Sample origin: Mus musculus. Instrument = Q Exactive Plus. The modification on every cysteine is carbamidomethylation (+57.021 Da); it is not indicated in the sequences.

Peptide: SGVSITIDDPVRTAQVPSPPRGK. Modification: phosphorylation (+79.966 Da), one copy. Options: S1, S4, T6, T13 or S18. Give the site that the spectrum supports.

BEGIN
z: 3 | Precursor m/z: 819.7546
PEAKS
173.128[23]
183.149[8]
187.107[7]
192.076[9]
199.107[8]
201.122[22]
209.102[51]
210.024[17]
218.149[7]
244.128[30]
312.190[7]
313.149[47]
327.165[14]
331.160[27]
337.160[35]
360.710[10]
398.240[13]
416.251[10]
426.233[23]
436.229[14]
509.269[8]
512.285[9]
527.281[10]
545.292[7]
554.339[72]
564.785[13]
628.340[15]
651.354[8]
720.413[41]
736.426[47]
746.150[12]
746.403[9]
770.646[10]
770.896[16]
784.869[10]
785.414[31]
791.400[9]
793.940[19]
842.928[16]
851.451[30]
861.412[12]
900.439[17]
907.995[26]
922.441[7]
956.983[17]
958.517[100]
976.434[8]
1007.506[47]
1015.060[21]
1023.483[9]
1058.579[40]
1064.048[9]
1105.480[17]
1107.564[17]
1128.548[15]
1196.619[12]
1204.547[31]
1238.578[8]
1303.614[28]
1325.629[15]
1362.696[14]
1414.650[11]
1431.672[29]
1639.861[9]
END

The ions b15(2+) at 770.896 and b16 at 1639.861 fit S18 and not T13. There is a fit between b15(2+) at 770.896, y14(2+) at 785.414 and y17(2+) at 956.983 and S18, and none between b15(2+) at 770.896, y14(2+) at 785.414 and y17(2+) at 956.983 and T6. S18, not S4, is consistent with b4 at 331.160, y14(2+) at 785.414 and y18(2+) at 1007.506. The modification resides on S18; written in full, SGVSITIDDPVRTAQVPS[Phospho]PPRGK.

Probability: 0.99
Fragment annotation: 173.128 (int SI-28), 187.107 (y2-17), 201.122 (int SI), 244.128 (b3), 313.149 (b4-18), 331.160 (b4), 360.710 (y7-98(2+)), 426.233 (b5-18), 527.281 (b6-18), 545.292 (b6), 554.339 (y5), 720.413 (y7-98), 736.426 (y14-98(2+)), 770.896 (b15(2+)), 785.414 (y14(2+)), 793.940 (y15-98(2+)), 842.928 (y15(2+)), 851.451 (y16-98(2+)), 900.439 (y16(2+)), 907.995 (y17-98(2+)), 956.983 (y17(2+)), 958.517 (y18-98(2+)), 1007.506 (y18(2+)), 1015.060 (y19-98(2+)), 1058.579 (y20-98(2+)), 1064.048 (y19(2+)), 1107.564 (y20(2+)), 1639.861 (b16)